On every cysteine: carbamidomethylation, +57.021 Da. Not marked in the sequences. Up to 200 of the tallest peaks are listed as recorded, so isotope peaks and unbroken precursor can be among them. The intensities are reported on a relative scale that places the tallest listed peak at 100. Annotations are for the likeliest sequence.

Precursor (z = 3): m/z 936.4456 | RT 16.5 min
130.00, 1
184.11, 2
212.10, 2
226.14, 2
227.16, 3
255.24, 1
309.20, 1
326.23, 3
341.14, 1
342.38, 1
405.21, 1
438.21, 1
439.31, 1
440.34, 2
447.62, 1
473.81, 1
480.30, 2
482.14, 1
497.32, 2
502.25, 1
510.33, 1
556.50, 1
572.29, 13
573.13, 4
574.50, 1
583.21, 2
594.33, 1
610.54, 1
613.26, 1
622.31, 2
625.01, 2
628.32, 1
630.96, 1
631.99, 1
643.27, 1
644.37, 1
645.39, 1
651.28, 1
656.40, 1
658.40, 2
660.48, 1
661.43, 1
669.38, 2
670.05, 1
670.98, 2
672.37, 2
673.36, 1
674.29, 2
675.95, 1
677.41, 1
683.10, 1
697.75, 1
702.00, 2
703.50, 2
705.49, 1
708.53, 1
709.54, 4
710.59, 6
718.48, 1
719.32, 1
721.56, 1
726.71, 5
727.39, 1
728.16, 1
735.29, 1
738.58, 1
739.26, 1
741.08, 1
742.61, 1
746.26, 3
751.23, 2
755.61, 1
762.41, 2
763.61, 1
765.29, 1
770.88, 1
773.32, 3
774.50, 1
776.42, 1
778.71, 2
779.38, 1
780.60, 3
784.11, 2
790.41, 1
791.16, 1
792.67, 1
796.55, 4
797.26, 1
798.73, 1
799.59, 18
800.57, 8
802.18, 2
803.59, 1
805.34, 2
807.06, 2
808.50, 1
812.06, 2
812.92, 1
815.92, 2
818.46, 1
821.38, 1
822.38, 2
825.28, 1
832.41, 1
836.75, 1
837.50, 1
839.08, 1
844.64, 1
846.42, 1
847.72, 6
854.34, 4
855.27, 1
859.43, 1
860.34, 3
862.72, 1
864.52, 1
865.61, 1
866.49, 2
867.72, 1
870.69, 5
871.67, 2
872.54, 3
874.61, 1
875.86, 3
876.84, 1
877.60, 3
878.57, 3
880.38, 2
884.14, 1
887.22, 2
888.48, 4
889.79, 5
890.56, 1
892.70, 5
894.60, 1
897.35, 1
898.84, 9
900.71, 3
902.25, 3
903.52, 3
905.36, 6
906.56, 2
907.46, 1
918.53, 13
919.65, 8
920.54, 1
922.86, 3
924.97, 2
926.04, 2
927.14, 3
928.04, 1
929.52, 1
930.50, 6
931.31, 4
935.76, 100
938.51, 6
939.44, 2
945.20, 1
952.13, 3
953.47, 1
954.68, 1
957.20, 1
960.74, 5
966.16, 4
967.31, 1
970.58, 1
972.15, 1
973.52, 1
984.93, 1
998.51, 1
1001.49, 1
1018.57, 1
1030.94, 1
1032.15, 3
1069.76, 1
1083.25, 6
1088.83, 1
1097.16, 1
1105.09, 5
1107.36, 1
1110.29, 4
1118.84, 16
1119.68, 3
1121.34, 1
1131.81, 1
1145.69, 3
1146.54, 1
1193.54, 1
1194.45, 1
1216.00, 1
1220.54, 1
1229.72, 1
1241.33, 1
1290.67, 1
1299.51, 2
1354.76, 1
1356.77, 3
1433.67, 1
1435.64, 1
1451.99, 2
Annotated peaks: y5 572.29, y6 +A 643.27, y12 1354.76, y17^2 960.74, y24^3 898.84, b2 +NP 212.10, b3 +P 309.20, b7 773.32, b8 +D 888.48, b12 1356.77, b17^2 966.16, b19^2 +PH 1083.25, b20^2 +A 1118.84, b20^3 746.26, a2 184.11, prec-H2O^3 930.50, y5 isotope 573.13, b7 isotope 774.50
Possible sequences:
  NPPNPPRDPNEKPPSRHPHAPPEDD (90%)
Molecular formula: C120H179N39O40
Calculated mass: 2806.3172 Da
Error: -0.8 ppm
Intensity explained: 16%
Cleavages seen: 10 of 24
Organism: Toxoplasma gondii
Residues whose order the peaks leave open: N4-R7, P9-K12, P14-H17, P18-H19, P21-D25

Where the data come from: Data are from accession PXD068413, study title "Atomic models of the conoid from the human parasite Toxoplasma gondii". The sample was sourced from Toxoplasma gondii. Proteins were digested with trypsin. Which instrument? Orbitrap Eclipse. Fragment masses are of low resolution, good to about 0.5 m/z.